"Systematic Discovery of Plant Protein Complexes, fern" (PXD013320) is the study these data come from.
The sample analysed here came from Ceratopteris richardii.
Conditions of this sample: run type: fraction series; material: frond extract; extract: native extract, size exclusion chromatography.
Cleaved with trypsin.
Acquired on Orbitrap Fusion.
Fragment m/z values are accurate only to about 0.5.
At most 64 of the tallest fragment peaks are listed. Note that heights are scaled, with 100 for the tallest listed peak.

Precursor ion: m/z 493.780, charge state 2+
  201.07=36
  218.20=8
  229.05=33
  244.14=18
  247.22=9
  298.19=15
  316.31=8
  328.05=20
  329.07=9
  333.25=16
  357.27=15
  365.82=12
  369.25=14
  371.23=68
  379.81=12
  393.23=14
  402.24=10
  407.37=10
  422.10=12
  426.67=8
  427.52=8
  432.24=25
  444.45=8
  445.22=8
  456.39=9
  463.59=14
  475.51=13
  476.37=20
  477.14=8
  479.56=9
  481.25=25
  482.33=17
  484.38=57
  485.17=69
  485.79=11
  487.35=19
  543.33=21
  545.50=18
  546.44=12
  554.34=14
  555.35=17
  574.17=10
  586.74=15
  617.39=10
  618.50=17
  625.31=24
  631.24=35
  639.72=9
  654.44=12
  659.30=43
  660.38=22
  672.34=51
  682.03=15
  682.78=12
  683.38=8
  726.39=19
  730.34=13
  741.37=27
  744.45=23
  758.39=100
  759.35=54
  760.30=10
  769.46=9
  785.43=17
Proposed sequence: DIVNIVDAK, high
Formula: C43H75N11O15
Theoretical neutral mass: 985.5444 Da
Share of listed intensity explained: 37%
Protein's organism: Ceratopteris richardii
Residues whose order the peaks leave open: D1-I2, N4-I5, A8-K9
Peak identities:
  201.07=36 a2
  218.20=8 y2
  229.05=33 b2
  244.14=18 ?
  247.22=9 ?
  298.19=15 ?
  316.31=8 ?
  328.05=20 b3
  329.07=9 ?
  333.25=16 y3
  357.27=15 ?
  365.82=12 ?
  369.25=14 ?
  371.23=68 ?
  379.81=12 y7^2
  393.23=14 ?
  402.24=10 ?
  407.37=10 ?
  422.10=12 ?
  426.67=8 ?
  427.52=8 ?
  432.24=25 y4
  444.45=8 ?
  445.22=8 ?
  456.39=9 ?
  463.59=14 ?
  475.51=13 ?
  476.37=20 ?
  477.14=8 ?
  479.56=9 ?
  481.25=25 ?
  482.33=17 ?
  484.38=57 ?
  485.17=69 parent-H2O^2
  485.79=11 ?
  487.35=19 ?
  543.33=21 ?
  545.50=18 ?
  546.44=12 ?
  554.34=14 ?
  555.35=17 b5
  574.17=10 ?
  586.74=15 ?
  617.39=10 ?
  618.50=17 ?
  625.31=24 ?
  631.24=35 ?
  639.72=9 ?
  654.44=12 ?
  659.30=43 y6
  660.38=22 y6 M+1
  672.34=51 ?
  682.03=15 ?
  682.78=12 ?
  683.38=8 ?
  726.39=19 ?
  730.34=13 ?
  741.37=27 y7-NH3 or a7
  744.45=23 ?
  758.39=100 y7
  759.35=54 y7 M+1
  760.30=10 ?
  769.46=9 ?
  785.43=17 ?